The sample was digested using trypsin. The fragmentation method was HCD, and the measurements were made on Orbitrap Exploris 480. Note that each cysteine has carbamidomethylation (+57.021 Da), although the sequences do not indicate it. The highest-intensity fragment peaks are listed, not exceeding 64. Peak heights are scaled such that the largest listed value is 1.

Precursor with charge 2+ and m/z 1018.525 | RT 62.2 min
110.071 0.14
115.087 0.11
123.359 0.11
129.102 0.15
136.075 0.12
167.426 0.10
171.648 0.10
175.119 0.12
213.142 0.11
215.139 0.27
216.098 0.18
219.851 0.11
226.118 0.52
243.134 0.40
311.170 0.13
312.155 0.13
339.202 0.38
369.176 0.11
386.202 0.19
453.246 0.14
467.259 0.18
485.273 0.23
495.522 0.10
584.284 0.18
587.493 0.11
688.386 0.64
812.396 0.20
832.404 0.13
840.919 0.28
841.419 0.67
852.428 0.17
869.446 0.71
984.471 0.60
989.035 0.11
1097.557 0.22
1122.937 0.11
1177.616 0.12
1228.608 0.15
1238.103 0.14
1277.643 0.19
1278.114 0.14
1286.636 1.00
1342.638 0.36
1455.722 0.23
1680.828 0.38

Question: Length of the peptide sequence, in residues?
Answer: It contains 18 residues.

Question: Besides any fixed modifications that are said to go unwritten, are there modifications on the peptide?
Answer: No, none.

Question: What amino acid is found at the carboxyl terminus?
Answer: Arginine, R.

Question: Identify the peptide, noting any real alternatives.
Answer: EIIPQLNMIDPIENGPSR, probability 99%

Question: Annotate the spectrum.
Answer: {"y1": 175.12, "y8": 869.45, "y9": 984.47, "y10": 1097.56, "y12": 1342.64, "y13": 1455.72, "y15": 1680.83, "y15^2+": 840.92, "b2": 243.13, "y15-NH3^2+": 832.40, "a2": 215.14, "internal IPQ": 339.20, "internal PQLN": 453.25, "internal PQLNM": 584.28}

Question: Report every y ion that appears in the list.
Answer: y1, y8, y9, y10, y12, y13 and y15.

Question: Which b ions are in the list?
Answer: b2.

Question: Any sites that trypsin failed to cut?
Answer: It has none.

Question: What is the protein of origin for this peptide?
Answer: thioredoxin-dependent peroxiredoxin (HID58_018435, A0ABQ8D9V1, Brassica napus), residues 107 to 124 (not unique: other genes encoding it, 3).